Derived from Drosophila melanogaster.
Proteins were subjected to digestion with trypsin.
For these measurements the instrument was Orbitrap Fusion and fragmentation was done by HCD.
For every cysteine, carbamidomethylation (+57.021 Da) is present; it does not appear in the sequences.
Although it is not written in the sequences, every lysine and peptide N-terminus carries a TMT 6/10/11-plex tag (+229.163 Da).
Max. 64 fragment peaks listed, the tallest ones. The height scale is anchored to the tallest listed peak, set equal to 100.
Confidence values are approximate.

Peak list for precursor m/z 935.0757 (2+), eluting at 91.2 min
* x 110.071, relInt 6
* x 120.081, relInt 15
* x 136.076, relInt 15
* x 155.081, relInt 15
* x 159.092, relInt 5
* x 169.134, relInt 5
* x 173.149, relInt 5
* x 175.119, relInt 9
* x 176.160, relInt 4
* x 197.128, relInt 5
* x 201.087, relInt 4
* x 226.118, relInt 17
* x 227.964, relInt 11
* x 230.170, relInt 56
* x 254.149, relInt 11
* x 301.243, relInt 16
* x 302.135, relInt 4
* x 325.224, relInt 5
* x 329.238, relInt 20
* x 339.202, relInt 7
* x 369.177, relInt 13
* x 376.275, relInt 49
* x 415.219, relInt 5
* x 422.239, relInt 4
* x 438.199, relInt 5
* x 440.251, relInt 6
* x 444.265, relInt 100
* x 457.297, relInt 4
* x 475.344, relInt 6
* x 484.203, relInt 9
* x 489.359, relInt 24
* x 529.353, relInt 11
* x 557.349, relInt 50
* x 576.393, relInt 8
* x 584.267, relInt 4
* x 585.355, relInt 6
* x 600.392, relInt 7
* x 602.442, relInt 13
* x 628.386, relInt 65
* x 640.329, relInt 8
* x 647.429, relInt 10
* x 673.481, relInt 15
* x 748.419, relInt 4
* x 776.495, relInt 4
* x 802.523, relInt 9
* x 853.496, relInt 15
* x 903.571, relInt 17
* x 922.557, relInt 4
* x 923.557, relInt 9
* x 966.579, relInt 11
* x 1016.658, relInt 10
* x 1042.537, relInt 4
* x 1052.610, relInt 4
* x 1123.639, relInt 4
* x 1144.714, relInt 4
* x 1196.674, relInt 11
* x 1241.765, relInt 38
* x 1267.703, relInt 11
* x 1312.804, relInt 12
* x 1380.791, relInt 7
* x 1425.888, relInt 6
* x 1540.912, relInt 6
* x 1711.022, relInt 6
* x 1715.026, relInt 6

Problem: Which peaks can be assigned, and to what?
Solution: 201.087 [int. EA] | 226.118 [int. PQ] | 230.170 [intact tag] | 301.243 [a1] | 302.135 [int. TEA] | 329.238 [b1] | 339.202 [int. PQI] | 376.275 [y1] | 415.219 [int. ITEA] | 440.251 [int. PQIT] | 444.265 [b2] | 489.359 [y2] | 529.353 [a3] | 557.349 [b3] | 600.392 [a4] | 602.442 [y3] | 628.386 [b4] | 640.329 [int. PQITEA] | 673.481 [y4] | 802.523 [y5] | 853.496 [b6] | 903.571 [y6] | 966.579 [b7] | 1016.658 [y7] | 1144.714 [y8] | 1196.674 [b9] | 1241.765 [y9] | 1267.703 [b10] | 1312.804 [y10] | 1380.791 [b11] | 1425.888 [y11] | 1540.912 [y12]

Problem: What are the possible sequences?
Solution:
* VDIAPQITEALLK - near certain, 99%

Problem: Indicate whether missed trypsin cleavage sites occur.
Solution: No.

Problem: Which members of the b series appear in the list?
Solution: b1, b2, b3, b4, b6, b7, b9, b10 and b11.

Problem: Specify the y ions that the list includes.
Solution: y1, y2, y3, y4, y5, y6, y7, y8, y9, y10, y11 and y12.